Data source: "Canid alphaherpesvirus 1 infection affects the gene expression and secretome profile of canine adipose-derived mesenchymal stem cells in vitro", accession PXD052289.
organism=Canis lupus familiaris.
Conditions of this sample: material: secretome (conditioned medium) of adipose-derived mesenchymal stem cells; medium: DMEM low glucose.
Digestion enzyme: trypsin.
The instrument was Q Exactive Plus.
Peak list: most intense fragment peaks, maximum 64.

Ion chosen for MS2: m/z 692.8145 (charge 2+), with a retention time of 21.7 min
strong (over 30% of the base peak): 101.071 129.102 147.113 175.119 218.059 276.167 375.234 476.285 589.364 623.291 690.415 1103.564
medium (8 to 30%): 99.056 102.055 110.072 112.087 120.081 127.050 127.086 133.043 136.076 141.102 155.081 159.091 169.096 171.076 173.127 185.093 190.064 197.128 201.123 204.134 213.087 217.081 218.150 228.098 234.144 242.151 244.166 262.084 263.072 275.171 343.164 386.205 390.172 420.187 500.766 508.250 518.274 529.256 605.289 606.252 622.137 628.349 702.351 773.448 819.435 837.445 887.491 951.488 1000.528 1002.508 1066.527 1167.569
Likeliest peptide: GC[Carbamidomethyl]TDNM[Oxidation]TLTVTR - firm
Mods: carbamidomethylation on C2 and oxidation on M6; Chemical formula: C53H93N17O22S2; Monoisotopic mass: 1383.6123 Da; Cleavages seen: 10 of 11; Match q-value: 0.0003; Measured neutral mass: 1383.614 Da
Interpreted peaks:
m/z 112.09: immonium R-NH3
m/z 133.04: immonium C(cam)
m/z 175.12: y1
m/z 190.06: a2
m/z 218.06: b2
m/z 276.17: y2
m/z 375.23: y3
m/z 476.29: y4
m/z 589.36: y5
m/z 690.42: y6
m/z 773.45: y7-CH4SO
m/z 819.44: y7-H2O
m/z 837.45: y7
m/z 887.49: y8-CH4SO
m/z 951.49: y8
m/z 1066.53: y9
m/z 1103.56: y10-CH4SO
m/z 1167.57: y10